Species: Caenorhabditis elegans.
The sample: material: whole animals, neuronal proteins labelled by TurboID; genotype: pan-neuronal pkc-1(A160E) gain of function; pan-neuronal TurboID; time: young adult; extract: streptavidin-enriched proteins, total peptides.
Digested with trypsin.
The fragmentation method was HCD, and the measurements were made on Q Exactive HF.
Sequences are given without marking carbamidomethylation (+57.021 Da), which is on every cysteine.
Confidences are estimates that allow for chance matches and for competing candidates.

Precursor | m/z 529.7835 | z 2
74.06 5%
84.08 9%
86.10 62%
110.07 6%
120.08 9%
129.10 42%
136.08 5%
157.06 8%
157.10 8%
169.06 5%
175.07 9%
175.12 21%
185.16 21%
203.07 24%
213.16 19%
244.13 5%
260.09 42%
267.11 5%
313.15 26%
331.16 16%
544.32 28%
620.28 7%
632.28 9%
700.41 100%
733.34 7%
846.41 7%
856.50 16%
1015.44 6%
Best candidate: SDGVGVQLQR [very high, 99%]
PTMs: none
Error: +0.8 ppm
Matched intensity: 66%
Cleavages seen: 5 of 9
Precursor neutral mass: 1057.552 Da
Stretches of unproven order: S1-D2, G5-V6, Q7-Q9
Fragment annotation: 86.10 immonium L/I | 129.10 internal GV-CO | 157.10 internal GV | 175.07 a2 | 175.12 y1 | 203.07 b2 | 260.09 b3 | 544.32 y4 | 700.41 y6 | 856.50 y8